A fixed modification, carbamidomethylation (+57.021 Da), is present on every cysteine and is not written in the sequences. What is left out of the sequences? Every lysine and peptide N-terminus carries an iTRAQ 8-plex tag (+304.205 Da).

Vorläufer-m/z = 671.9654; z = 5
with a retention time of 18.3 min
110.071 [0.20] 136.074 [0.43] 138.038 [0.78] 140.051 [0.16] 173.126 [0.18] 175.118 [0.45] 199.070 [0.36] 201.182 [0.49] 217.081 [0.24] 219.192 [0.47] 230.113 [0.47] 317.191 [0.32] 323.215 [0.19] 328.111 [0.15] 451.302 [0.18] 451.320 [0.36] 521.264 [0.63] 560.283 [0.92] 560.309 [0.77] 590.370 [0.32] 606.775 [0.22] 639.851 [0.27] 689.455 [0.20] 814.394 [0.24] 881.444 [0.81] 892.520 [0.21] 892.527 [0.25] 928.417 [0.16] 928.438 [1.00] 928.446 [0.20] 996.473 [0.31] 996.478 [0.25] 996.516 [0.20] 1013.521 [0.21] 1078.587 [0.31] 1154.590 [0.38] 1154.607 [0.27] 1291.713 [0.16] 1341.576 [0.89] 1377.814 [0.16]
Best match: HADADNILVIQQGQATVTVANGNNRK
Reliability: 0.60
Other candidates: none of these (0.40)
Neutral mass: 3354.791 Da
Fragment matches:
ion	m/z
y1	451.32
y5	892.53
b5	814.39
b6	928.45
b7^2+	521.26
b8	1154.61
imm. H	110.07

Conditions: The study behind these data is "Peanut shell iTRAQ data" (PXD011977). Organism of origin: Arachis hypogaea. The sample: run type: fraction series; material: shell; extract: high-pH reversed-phase peptide fraction; itraq channels: mixed treatment conditions. The protease used was trypsin. Run on TripleTOF 5600.